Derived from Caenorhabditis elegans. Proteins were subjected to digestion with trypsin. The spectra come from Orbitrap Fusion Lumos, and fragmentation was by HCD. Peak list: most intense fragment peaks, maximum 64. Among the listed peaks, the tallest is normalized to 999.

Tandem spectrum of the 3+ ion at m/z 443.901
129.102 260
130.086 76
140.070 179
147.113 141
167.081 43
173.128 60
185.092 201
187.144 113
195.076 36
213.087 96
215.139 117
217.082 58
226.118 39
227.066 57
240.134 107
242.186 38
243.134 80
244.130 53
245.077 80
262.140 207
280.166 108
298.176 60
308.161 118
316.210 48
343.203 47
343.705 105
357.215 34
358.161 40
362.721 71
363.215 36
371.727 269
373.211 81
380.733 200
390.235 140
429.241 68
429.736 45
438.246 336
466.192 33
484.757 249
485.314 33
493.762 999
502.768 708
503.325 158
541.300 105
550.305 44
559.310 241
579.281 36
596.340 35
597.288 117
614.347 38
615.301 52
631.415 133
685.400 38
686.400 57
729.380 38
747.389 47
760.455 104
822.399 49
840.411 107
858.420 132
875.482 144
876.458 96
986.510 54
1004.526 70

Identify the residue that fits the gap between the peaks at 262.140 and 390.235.
Gap: 128.095 | Match: lysine (K) | Residue mass: 128.095

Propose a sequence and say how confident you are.
1) [Gln->pyro-Glu]-QTIEDEKLKDK, 99%

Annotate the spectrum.
129.10,y1-H2O
130.09,y1-NH3
147.11,y1
185.09,a2
187.14,internal-TI-CO
195.08,b2-H2O
213.09,b2
215.14,internal-TI
217.08,internal-ED-CO
227.07,internal-ED-H2O
242.19,internal-KL
243.13,internal-IE
244.13,y2-H2O
245.08,internal-ED
262.14,y2
298.18,a3
308.16,b3-H2O
316.21,y5++
357.22,internal-LKD
358.16,internal-IED
371.73,y6-H2O++
373.21,y3-NH3
380.73,y6++
390.24,y3
429.24,y7-H2O++
429.74,y7-NH3++
438.25,y7++
485.31,y4-H2O
493.76,y8-H2O++
502.77,y8++
550.31,y9-H2O++
559.31,y9++
631.42,y5
760.46,y6
875.48,y7
986.51,y8-H2O
1004.53,y8

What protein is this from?
Heat shock protein hsp-1 (hsp-1, P09446), residues 552 to 562.

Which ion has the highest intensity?
Assignment for m/z 493.762: y8-H2O++, i.e. the last 8 residues (EDEKLKDK), charge 2+ after loss of water.

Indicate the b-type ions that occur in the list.
b2.

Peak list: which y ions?
y1, y2, y3, y5, y6, y7, y8 and y9.